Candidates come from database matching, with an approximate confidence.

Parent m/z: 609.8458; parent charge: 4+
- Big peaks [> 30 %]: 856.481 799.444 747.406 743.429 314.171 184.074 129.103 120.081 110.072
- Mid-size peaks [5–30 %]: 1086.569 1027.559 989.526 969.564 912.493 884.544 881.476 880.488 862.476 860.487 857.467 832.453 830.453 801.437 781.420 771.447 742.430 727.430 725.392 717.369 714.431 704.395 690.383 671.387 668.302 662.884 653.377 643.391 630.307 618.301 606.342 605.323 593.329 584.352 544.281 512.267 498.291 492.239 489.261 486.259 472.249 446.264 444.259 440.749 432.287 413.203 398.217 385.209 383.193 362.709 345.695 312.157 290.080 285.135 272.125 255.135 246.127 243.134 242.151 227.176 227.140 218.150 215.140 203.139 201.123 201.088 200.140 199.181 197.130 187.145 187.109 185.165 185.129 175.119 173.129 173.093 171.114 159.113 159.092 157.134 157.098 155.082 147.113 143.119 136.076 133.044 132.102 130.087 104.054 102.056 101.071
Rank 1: RLLGSGSAGIAELAIFHPVDTIAK - firm
Theoretical neutral mass: 2435.3536 Da | Explained intensity: 41% | Backbone bonds with an ion: 12 of 23 | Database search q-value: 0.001 | Measured neutral mass: 2435.354 Da | Peptide ends: one end was not made by the enzyme | Order taken from the database: R1-G6, I10-E12, A14-I15, P18-D20, T21-I22
Matched peaks: b(9) = 799.444, y(7) = 743.429, y(1)-18 = 129.103, immonium H = 110.072, internal IAE = 314.171, immonium F = 120.081, y(1)-17 = 130.087, y(1) = 147.113, b(7)-18 = 653.377, b(7) = 671.387, y(2) = 218.150, internal AELA = 385.209, y(9) = 1027.559, a(9) = 771.447, internal PVD = 312.157, y(8) = 880.488, y(2)-17 = 201.123, immonium E = 102.056, a(8) = 714.431, b(6) = 584.352, y(11)^2+ = 606.342, y(12)^2+ = 662.884, b(8) = 742.430, y(4) = 432.287, internal PVDT = 413.203, a(7) = 643.391, y(8)^2+ = 440.749, b(8)-17 = 725.392, y(8)-18 = 862.476, internal IFH = 398.217, y(2)-18 = 200.140, b(8)-18^2+ = 362.709, internal AGI = 242.151

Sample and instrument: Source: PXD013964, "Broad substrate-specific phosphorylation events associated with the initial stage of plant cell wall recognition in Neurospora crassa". The sample was obtained from Neurospora crassa. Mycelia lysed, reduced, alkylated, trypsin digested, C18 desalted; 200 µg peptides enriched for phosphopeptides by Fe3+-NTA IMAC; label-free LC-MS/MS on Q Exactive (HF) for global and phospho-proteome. The sample: strain: FGSC 2489; genotype: wild type; medium: Vogel's salts, pre-grown on 2% sucrose; treatment: D-xylose; dose: 2 mM; time: 2 minute. Digestion protease: trypsin.